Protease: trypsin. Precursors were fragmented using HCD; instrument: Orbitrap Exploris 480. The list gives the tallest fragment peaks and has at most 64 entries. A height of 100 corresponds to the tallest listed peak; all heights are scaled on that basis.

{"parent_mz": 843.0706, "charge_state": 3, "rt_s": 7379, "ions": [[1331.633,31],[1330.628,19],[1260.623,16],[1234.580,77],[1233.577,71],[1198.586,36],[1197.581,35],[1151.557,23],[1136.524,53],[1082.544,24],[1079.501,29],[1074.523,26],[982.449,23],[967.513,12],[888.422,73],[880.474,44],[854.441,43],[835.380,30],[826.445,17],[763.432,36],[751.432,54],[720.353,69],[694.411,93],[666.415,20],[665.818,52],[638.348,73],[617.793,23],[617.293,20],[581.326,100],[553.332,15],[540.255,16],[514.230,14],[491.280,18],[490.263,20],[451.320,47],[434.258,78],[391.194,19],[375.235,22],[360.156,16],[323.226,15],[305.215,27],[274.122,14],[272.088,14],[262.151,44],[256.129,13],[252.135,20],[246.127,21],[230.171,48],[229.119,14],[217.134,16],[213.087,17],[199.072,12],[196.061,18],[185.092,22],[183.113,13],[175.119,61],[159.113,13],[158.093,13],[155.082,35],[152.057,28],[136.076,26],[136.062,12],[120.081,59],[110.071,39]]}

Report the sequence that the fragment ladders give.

The precursor, m/z 843.0706 with charge state 3+, has neutral mass 2526.190 Da.

With water plus a proton (19.018) as the starting point, the y ladder from the C-terminus reads:
y1 175.119: +156.101 = R
y2 262.151: +87.032 = S
y3 391.194: +129.043 = E
y(n) 720.353: +329.159 = a gap, not read here
y(n) 835.380: +115.027 = D
y(n) 982.449: +147.069 = F
y(n) 1079.501: +97.052 = P
y(n) 1136.524: +57.023 = G
y(n) 1233.577: +97.053 = P
y(n) 1330.628: +97.051 = P
Delta (MH+ - last y): 1196.57 = a gap, not read here

b series, reading in from the N-terminus, initial value a proton (1.007):
b1 434.258: +433.251 = E with the terminal +304.21
b2 581.326: +147.068 = F
b3 694.411: +113.085 = L/I
b4 854.441: +160.030 = C(+57.02)
b6 1082.544: +228.103 = a gap that may be D + L/I, or E + V, or M + P, or N + N (this step gives no order)
b7 1197.581: +115.037 = D

The steps fix (tmtpro)-EFLC(cam)<228.103>DPPGPFD<329.159>ESR, where a mass stands for residues that they leave open. Each L may be isoleucine.

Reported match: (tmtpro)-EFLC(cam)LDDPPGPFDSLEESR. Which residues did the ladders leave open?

228.103 = LD (calculated 228.111)
329.159 = SLE (calculated 329.159)
The peptide's calculated mass is 2526.191 Da.

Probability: 99%
Annotation: imm(F) at 120.081 | int. PG at 155.082 | y1-NH3 at 158.093 | y1 at 175.119 | int. DP-CO at 185.092 | int. DP at 213.087 | int. LD at 229.119 | int. LC(cam)-CO at 246.127 | int. PPG at 252.135 | y2 at 262.151 | int. LC(cam) at 274.122 | intact tag at 305.215 | int. PFD at 360.156 | y3 at 391.194 | b1 at 434.258 | int. PGPFD at 514.230 | y9^2 at 540.255 | a2 at 553.332 | b2 at 581.326 | y11^2 at 617.293 | y11^2 iso1 at 617.793 | y12^2 at 665.818 | a3 at 666.415 | b3 at 694.411 | y6 at 720.353 | a4 at 826.445 | y7 at 835.380 | b4 at 854.441 | y8 at 982.449 | y9 at 1079.501 | b6 at 1082.544 | y10 at 1136.524 | b7 at 1197.581 | b7 iso1 at 1198.586 | y11 at 1233.577 | y11 iso1 at 1234.580 | y12 at 1330.628 | y12 iso1 at 1331.633